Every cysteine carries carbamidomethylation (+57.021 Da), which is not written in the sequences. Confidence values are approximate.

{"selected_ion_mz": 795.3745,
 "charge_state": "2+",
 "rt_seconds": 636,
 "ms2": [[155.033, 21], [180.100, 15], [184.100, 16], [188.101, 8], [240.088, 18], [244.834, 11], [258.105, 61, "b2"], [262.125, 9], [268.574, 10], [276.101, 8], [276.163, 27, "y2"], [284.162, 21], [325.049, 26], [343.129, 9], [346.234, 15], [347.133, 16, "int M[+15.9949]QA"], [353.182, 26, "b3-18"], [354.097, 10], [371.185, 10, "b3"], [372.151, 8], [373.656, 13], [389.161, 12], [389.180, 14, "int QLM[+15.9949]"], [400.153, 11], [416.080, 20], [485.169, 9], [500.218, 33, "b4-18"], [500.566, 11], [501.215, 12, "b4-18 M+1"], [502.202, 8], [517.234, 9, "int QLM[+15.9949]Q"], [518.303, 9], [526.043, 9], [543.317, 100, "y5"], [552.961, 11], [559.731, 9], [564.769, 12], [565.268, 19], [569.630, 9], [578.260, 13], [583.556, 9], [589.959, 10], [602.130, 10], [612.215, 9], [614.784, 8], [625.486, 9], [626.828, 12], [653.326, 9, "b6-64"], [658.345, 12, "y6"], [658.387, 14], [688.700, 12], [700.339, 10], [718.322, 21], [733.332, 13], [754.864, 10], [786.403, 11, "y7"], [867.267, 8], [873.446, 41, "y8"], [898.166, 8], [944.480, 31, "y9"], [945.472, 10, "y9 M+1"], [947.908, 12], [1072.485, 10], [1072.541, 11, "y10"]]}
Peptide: EQLM[+15.9949]QASQDPAVTR [99%]
Mods: oxidation on M4
Molecular formula: C64H108N20O25S
Calculated monoisotopic mass: 1588.7515 Da
Error: -10.7 ppm
Explained intensity: 43%
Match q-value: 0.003
Observed mass: 1588.734 Da
Order not fixed by the main ion series: E1-Q2, P10-V12, T13-R14

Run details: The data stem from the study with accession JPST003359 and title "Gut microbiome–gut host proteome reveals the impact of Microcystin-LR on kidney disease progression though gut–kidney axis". Recorded for this sample: treatment: microcystin-LR. Peptides were generated by digestion with trypsin.